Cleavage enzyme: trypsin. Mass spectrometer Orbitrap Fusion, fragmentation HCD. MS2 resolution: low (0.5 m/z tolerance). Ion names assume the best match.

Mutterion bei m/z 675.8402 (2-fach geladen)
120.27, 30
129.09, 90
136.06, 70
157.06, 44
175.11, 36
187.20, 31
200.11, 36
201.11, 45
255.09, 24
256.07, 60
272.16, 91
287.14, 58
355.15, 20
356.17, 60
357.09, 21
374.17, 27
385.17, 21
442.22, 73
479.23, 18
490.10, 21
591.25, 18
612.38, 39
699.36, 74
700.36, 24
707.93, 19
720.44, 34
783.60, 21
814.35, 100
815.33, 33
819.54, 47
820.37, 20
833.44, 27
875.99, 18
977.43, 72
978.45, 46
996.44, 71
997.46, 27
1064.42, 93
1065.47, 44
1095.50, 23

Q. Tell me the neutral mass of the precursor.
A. From (m/z − 1.00728) × 2 we get 1349.666 Da.

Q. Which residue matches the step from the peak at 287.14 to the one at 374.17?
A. Here the gap is 87.03, a match for serine (S) with its residue mass of 87.03.

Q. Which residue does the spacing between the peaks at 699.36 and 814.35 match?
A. Peak-to-peak difference 114.99; matches aspartate (D), residue mass 115.03.

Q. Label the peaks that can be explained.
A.
814.35,y(8)
1064.42,y(10)
272.16,y(2)
699.36,y(7)
442.22,y(4)
977.43,y(9)
136.06,immonium Y
356.17,b(3)-18
287.14,b(2)
978.45,y(9) iso1
1065.47,y(10) iso1
157.06,y(1)-18
612.38,y(6)
175.11,y(1)
815.33,y(8) iso1
374.17,b(3)
255.09,y(2)-17
700.36,y(7) iso1
385.17,y(3)

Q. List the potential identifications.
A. (+42.01)-MLSYDSGIGLPR
Estimated confidence: 99%
Could also be: n/a